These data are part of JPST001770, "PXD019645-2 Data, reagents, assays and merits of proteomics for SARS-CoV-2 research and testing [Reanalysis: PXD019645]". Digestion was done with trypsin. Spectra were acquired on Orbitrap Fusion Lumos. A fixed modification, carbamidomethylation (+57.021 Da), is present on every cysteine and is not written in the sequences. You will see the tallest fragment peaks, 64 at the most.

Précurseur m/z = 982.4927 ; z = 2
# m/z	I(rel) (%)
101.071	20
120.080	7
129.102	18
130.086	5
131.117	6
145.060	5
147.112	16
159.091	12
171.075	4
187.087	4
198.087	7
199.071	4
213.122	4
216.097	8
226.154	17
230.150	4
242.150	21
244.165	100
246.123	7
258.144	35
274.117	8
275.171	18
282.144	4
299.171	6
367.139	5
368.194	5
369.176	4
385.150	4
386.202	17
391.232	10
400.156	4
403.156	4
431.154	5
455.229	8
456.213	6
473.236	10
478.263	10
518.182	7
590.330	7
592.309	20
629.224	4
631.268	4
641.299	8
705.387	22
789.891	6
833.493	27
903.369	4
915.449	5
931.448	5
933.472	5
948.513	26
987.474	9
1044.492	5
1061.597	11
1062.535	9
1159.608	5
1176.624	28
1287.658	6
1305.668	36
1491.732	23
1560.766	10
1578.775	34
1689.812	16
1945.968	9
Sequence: SGLQSWEDIDKLNSFPK
ID confidence: confident
Mass error: +1.1 ppm; Explained intensity: 83%; Bond coverage: 15 of 16
Ion assignments: [(244.165, "y2"), (1305.668, "y11"), (258.144, "b3"), (1578.775, "y13"), (1176.624, "y10"), (833.493, "y7"), (948.513, "y8"), (1491.732, "y12"), (705.387, "y6"), (242.150, "int(LQ)"), (592.309, "y5"), (101.071, "immonium Q"), (129.102, "y1-18"), (386.202, "b4"), (226.154, "y2-18"), (1689.812, "y14-17"), (147.112, "y1"), (159.091, "immonium W"), (1061.597, "y9"), (473.236, "b5"), (1560.766, "y13-18"), (391.232, "y3"), (478.263, "y4"), (274.117, "int(SW)"), (216.097, "int(QS)"), (641.299, "b6-18"), (455.229, "b5-18"), (198.087, "int(QS-18)"), (120.080, "immonium F"), (246.123, "int(SW-28)"), (1287.658, "y11-18"), (299.171, "int(GLQ)"), (789.891, "y13^2+"), (456.213, "b5-17"), (130.086, "y1-17"), (368.194, "b4-18"), (431.154, "int(WED)"), (1159.608, "y10-17"), (145.060, "b2"), (230.150, "a3"), (369.176, "b4-17")]